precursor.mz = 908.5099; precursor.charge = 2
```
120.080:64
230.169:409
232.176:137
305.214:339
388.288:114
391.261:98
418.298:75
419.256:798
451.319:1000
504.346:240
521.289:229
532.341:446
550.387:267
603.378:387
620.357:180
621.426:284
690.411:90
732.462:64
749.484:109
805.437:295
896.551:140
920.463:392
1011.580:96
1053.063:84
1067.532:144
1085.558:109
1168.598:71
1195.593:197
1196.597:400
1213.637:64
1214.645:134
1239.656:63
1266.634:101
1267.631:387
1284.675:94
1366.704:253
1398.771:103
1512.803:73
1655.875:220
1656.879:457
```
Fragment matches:
y1: 451.32
y2: 550.39
y3: 621.43
y4: 749.48
y5: 896.55
y6: 1011.58
y8: 1213.64
y9: 1284.68
b1: 419.26
b2: 532.34
b3: 603.38
b4: 690.41
b5: 805.44
b6: 920.46
b7: 1067.53
b8: 1195.59
b9: 1266.63
y4-NH3: 732.46
a1: 391.26
a2: 504.35
imm(F): 120.08
whole tag: 305.21
What it could be:
1. (tmtpro)-NIASDDFQAVK(tmtpro) (99%)
Modified residues: a TMTpro tag on the N-terminus and a TMTpro tag on K11 | Chemical formula: C68[13C]14H132N16[15N]4O25 | Error: +1.6 ppm | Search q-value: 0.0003 | Taxon: Mus musculus | Measured neutral mass: 1815.005 Da

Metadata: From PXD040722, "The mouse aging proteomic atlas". Taxon: Mus musculus. Sample conditions: strain: C57BL/6J; genotype: wild type; mixed in run: ages 6, 15, 24 and 30 months. The peptides come from proteins digested with trypsin. Acquired on Orbitrap Fusion Lumos.